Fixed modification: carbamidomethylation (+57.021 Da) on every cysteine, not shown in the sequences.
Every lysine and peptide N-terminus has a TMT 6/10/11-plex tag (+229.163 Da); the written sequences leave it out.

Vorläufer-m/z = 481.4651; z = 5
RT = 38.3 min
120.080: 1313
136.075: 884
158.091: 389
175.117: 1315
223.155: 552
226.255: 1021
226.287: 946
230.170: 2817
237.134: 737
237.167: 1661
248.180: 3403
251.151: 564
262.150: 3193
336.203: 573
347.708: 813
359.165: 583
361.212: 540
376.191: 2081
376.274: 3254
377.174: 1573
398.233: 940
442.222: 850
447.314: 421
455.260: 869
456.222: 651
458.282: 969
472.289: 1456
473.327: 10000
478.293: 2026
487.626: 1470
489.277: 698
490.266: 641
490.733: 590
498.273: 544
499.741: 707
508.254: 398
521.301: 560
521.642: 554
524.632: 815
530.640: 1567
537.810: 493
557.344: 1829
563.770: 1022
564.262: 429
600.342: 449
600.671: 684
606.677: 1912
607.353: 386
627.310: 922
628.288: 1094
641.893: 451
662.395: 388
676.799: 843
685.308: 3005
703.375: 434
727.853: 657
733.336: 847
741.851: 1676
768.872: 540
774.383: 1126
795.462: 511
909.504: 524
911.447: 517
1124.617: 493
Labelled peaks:
y1+ +K 376.274
y2+ +P 473.327
y2++ 237.167
b1+ +M 361.212
b2+ +H 498.273
b3+ +E 627.310
b4+ +F 774.383
b5+ +H 911.447
b5++ 456.222
b6++ +S 499.741
b7++ +Q 563.770
b8++ +E 628.288
b9++ +N 685.308
b10++ +L 741.851
b6-H2O++ 490.733
b9-NH3++ 676.799
b10-NH3++ 733.336
int. VVH 336.203
imm(F) 120.080
cleaved tag 230.170
Sequence: MHEFHSQENLVVHIPK
Confidence: near certain
Lower-ranked matches: none close
Modifications: only the fixed ones; Elemental formula: C103[13C]8H173N27[15N]2O28S; Monoisotopic mass: 2402.2935 Da; Precursor mass error: -1.8 ppm; Share of listed intensity explained: 44%; Bonds covered: 12 of 15; Source protein: StAR-related lipid transfer protein 13 (STARD13, Q9Y3M8); Residues: 384-399; Protein's organism: Homo sapiens; Precursor neutral mass: 2402.289 Da; Order not shown by the fragments: V11-I14

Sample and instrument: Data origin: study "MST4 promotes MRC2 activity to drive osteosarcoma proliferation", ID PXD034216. Organism of origin: Homo sapiens. Sample details: strain: SaOS-2; material: osteosarcoma cells; tmt mix: MST4 overexpression and empty vector control, three replicates each. The digest was prepared with trypsin. Instrument = Orbitrap Fusion; fragmentation = HCD.